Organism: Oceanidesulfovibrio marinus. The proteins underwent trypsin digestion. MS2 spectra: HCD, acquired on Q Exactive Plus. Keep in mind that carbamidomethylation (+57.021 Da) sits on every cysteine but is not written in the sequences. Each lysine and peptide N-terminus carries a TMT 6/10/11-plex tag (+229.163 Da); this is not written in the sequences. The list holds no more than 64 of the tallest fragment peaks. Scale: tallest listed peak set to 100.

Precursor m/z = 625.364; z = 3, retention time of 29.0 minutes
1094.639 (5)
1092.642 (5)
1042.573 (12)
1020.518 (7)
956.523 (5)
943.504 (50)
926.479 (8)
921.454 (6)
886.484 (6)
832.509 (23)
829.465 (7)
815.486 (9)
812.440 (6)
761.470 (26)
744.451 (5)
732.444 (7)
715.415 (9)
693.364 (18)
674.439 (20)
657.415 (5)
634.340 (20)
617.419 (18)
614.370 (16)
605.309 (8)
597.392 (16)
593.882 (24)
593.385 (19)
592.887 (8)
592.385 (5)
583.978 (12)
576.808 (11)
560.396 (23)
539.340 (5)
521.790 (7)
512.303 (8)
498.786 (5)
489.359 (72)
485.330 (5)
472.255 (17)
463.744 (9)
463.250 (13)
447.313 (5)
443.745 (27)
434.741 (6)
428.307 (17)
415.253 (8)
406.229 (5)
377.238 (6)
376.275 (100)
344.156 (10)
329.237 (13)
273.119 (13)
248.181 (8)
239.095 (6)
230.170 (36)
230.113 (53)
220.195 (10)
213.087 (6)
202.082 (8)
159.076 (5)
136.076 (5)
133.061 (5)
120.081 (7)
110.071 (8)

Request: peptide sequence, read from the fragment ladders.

At charge 3+, a precursor m/z of 625.364 gives a neutral mass of 1873.070 Da.

y ladder, read from the C-terminal end, beginning with water plus a proton (19.018):
y1 376.275: +357.257 = K(+229.16)
y2 489.359: +113.084 = L/I
y3 560.396: +71.037 = A
y4 674.439: +114.043 = N
y5 761.470: +87.031 = S
y6 832.509: +71.039 = A
Difference between MH+ and the last y ion: 1041.57 = a stretch of undetermined residues

Here is the b series, read from the N-terminus and starting from a proton (1.007):
b1 329.237: +328.230 = V with the terminal +229.16
b2 428.307: +99.070 = V
b3 485.330: +57.023 = G
b4 614.370: +129.040 = E
b5 715.415: +101.045 = T
b6 829.465: +114.050 = N
b7 886.484: +57.019 = G
b8 943.504: +57.020 = G
b9 1042.573: +99.069 = V

Matched peptide: VVGETNGGVASNAIK. Calculated mass: 1873.067 Da. Telling L from I takes more than these masses.

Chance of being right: 0.99
Fragment matches: {"376.275": "y1", "489.359": "y2", "943.504": "b8", "230.170": "tag ion", "761.470": "y5", "560.396": "y3", "832.509": "y6", "674.439": "y4", "428.307": "b2", "614.370": "b4", "273.119": "internal TNG", "329.237": "b1", "1042.573": "b9", "344.156": "internal ASNA", "715.415": "b5", "815.486": "y6-NH3", "202.082": "internal SN", "926.479": "b8-NH3", "829.465": "b6", "886.484": "b7", "812.440": "b6-NH3", "744.451": "y5-NH3", "485.330": "b3", "159.076": "internal AS", "657.415": "y4-NH3"}